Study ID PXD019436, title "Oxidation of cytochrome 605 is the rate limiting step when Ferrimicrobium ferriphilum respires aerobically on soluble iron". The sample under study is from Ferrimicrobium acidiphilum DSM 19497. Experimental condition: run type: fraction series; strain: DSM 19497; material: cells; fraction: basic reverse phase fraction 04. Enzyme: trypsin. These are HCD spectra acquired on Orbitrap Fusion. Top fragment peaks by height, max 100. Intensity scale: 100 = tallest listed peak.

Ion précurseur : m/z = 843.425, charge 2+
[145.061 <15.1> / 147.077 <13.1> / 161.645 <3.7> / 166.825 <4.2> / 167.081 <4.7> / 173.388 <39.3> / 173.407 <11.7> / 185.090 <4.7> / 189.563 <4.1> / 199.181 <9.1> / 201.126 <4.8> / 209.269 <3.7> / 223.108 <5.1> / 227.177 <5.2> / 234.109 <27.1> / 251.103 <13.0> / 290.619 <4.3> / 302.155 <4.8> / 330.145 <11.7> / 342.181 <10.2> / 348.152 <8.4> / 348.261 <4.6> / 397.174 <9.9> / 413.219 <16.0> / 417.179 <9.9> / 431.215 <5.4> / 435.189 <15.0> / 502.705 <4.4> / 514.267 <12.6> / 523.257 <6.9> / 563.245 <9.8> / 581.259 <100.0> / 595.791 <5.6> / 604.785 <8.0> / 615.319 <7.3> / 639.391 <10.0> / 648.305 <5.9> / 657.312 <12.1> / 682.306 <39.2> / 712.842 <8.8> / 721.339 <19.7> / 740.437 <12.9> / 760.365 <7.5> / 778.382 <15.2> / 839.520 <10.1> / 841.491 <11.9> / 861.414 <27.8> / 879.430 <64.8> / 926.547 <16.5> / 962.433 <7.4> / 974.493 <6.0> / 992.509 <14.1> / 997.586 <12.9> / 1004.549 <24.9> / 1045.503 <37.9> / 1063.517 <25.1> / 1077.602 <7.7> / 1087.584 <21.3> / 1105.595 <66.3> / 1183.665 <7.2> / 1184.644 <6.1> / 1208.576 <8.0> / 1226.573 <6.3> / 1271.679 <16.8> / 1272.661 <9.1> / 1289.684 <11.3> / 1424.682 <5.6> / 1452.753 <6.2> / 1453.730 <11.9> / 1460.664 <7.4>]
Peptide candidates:
  LLPPFATTYTPSYSGA	99%
PTMs: none
Molecular formula: C80H116N16O24
Matched intensity: 47%
Bond coverage: 9 of 15
From protein: cytochrome-c oxidase (ctaC2, A0A0D8FR91)
Organism: Ferrimicrobium acidiphilum
Order taken from the database: P3-A6, P11-S12, G15-A16
Ion assignments:
147.077  y2+
234.109  y3+
397.174  y4+
581.259  y6+
682.306  y7+
227.177  b2+
639.391  b6+
740.437  b7+
841.491  b8+
1004.549  b9+
1105.595  b10+
1289.684  b12+
1452.753  b13+
563.245  y6-H2O+
1087.584  b10-H2O+
1184.644  b11-H2O+
1271.679  b12-H2O+
199.181  a2+
1077.602  a10+
342.181  PPF internal
413.219  PPFA internal
435.189  PSYS internal
514.267  PPFAT internal
615.319  PPFATT internal